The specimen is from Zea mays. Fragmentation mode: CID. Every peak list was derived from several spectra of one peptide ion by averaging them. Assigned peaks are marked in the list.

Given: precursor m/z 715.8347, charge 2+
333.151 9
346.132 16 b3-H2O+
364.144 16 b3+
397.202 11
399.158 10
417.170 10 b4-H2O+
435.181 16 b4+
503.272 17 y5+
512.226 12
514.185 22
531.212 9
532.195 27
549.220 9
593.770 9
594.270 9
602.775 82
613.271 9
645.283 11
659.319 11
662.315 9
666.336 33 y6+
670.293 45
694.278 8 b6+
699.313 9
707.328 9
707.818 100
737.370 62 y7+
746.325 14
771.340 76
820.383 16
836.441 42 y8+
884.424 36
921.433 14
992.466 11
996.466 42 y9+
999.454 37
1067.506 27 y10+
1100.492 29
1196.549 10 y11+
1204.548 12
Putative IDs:
  FSEAC(cam)VAYGEGLK (prob. 99%)
Share of listed intensity explained: 32%; Stretches of unproven order: F1-S2, G9-K13